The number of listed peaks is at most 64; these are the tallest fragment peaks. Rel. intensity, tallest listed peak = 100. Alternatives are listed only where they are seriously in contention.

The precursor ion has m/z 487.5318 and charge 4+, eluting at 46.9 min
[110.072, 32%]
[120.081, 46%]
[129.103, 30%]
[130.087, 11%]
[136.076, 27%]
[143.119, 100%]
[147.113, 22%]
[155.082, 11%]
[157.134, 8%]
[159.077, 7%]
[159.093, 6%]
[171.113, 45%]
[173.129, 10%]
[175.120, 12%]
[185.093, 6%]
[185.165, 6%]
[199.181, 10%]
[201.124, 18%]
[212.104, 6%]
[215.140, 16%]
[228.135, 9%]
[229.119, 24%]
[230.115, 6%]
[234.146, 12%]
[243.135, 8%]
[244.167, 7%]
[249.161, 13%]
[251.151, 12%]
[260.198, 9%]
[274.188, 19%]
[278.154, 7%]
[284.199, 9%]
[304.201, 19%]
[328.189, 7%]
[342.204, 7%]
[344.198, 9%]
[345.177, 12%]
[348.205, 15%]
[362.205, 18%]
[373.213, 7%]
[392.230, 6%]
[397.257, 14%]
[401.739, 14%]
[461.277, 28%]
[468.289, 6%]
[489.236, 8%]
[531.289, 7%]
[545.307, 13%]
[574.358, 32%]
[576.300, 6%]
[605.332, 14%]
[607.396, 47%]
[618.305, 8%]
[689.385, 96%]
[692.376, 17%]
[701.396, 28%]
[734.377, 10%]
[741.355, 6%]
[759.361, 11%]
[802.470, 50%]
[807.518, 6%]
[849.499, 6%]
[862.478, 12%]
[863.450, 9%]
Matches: {"QTVGDKFPPGLTVPLHLK": 0.90}
Modified residues: none
Elemental formula: C91H147N23O24
Calculated mass: 1946.0989 Da
Intensity explained: 24%
Backbone bonds with an ion: 6 of 17
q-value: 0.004
Observed mass: 1946.098 Da
Peak annotations: imm H 110.07; imm F 120.08; y1-H2O 129.10; y1-NH3 130.09; y1 147.11; b2-H2O 212.10; b2 230.12; y2 260.20; y5 2+ 304.20; internal PLH 348.21; y3 397.26; y5 607.40; y7 807.52
Likely also present: GLIDLVQSK, charge 2, m/z 486.79; its peaks: b2 171.11; y2 234.15; b3 284.20; y3 362.21; y4 461.28; y5 574.36; y6 689.39; y7 802.47

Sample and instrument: Proteolysis: trypsin. Spectra were acquired by HCD fragmentation.